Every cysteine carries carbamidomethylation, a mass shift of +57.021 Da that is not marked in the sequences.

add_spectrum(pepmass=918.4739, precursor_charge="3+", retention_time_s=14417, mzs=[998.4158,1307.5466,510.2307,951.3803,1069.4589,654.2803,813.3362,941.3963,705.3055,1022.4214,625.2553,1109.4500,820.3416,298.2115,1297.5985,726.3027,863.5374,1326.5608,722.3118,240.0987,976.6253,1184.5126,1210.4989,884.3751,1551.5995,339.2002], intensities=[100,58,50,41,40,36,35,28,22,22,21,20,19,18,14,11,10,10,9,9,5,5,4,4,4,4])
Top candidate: ALLLNPQILLLDEPTSAMDNTGEER
ID confidence: 45%
Close rivals: ALLLNPQLLLLDEPTSAMDNTGEER, probability 45%
I/L variants: identical fragment masses.
Peak assignments (best match):
705.31: y6
820.34: y7
951.38: y8
1022.42: y9
1109.45: y10
1210.50: y11
1307.55: y12
654.28: y12 2+
1551.60: y14
298.21: b3
863.54: b8
976.63: b9
339.20: internal PQI

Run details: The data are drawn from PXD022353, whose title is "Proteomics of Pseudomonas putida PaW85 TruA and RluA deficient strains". The sample is from Pseudomonas putida KT2440. Experimental condition: strain: PaW85 (KT2440 isogenic); material: whole cells; genotype: wild type; medium: M9 glucose + casamino acids; time: mid-log phase. The protease here was trypsin. Spectra from LTQ Orbitrap XL.